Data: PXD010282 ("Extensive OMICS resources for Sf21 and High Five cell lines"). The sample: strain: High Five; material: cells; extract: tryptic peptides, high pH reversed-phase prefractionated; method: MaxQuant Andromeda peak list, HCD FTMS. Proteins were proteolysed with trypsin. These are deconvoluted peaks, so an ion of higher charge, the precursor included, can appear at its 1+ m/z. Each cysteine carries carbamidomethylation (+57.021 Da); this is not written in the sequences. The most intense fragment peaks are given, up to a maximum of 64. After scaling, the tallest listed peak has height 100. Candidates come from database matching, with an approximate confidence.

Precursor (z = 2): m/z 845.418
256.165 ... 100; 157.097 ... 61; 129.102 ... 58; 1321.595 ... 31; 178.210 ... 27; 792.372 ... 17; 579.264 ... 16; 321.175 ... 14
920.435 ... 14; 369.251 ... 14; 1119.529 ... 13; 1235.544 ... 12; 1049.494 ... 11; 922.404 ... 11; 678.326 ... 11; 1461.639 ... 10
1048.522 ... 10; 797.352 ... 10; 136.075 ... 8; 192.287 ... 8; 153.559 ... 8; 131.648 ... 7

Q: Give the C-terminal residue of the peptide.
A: K, that is, lysine.

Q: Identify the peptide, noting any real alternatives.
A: (carb)-LVLSDAQQNVEESSK
Probability correct: 0.90

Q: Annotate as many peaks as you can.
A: 129.102 a1, 157.097 b1, 256.165 b2, 321.175 y3, 369.251 b3, 579.264 y5, 678.326 y6, 792.372 y7, 920.435 y8, 1119.529 y10, 1321.595 y12

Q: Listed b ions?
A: b1, b2 and b3.